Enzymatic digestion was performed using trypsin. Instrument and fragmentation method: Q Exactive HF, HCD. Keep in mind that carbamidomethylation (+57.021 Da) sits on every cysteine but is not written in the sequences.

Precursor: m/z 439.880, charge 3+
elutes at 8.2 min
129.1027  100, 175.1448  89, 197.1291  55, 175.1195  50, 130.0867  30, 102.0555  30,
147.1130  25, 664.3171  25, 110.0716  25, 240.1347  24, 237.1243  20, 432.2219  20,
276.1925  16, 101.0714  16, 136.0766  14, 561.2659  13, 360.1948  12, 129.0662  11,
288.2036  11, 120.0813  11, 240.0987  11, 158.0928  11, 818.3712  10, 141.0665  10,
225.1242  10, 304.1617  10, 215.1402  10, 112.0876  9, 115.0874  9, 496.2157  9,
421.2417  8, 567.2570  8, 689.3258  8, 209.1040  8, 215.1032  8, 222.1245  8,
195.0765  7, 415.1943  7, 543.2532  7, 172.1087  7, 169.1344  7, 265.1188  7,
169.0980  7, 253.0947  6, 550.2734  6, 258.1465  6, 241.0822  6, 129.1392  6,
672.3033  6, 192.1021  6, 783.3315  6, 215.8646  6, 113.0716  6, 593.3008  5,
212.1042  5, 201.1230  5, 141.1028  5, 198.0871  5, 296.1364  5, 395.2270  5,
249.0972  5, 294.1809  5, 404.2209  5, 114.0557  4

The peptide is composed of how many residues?
It contains 10 residues.

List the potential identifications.
ELEKEQEQER (very high)

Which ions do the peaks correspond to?
101.0714 -> imm. Q, 102.0555 -> a1, 112.0876 -> imm. R-NH3, 158.0928 -> y1-NH3, 175.1195 -> y1, 215.1402 -> a2, 225.1242 -> b2-H2O, 304.1617 -> y2, 415.1943 -> y3-NH3, 432.2219 -> y3, 543.2532 -> y4-H2O, 561.2659 -> y4, 672.3033 -> y5-NH3, 689.3258 -> y5, 818.3712 -> y6

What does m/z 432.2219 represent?
The ion y3 gives the peak at m/z 432.2219; it corresponds to the last 3 residues (QER), charge 1+.

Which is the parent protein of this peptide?
Protein PRRC2C (PRRC2C, Q9Y520), residues 518 to 527.

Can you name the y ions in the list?
y1, y2, y3, y4, y5 and y6.

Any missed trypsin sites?
Number missed: 1, directly after K4.